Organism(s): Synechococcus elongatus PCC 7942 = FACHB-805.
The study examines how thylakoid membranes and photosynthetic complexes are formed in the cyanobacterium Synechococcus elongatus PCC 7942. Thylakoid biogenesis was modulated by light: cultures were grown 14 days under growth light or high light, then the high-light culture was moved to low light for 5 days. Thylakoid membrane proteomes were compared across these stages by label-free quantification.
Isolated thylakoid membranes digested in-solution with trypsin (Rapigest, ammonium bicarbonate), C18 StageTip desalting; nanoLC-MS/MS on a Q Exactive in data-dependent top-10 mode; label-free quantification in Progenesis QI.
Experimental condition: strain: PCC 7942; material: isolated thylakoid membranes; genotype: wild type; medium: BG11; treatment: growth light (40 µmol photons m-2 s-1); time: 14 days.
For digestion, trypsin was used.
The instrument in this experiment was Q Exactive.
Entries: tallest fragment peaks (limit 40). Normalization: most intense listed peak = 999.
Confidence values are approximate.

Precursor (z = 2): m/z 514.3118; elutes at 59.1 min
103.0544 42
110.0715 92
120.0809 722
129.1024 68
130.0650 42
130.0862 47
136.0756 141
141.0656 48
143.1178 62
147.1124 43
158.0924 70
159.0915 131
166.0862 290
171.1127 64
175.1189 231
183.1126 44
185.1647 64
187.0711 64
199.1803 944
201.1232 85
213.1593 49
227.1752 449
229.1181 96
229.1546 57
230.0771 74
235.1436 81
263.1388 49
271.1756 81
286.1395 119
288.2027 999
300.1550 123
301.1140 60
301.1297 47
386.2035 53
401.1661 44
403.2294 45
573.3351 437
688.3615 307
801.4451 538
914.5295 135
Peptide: ILLDGIDLR, probability 85%; or ILIDGIDIR, probability 15%
The sequence fits with Ile and with Leu.
Elemental formula: C46H82N12O14
Explained intensity: 67%
Bonds covered: 7 of 8
Order not shown by the fragments: G5-I6
Peak annotations, taking the likeliest candidate: {"y1 +R": 175.1189, "y2 +L": 288.2027, "y3 +D": 403.2294, "y5 +GI": 573.3351, "y6 +D": 688.3615, "y7 +L": 801.4451, "y8 +L": 914.5295, "b2 +IL": 227.1752, "y1-NH3": 158.0924, "y2-NH3": 271.1756, "y3-NH3": 386.2035, "a2": 199.1803, "internal-GI-CO": 143.1178, "internal-GI": 171.1127, "internal-LD-CO": 201.1232, "internal-LD": 229.1181, "internal-LDG": 286.1395, "internal-DGID": 401.1661}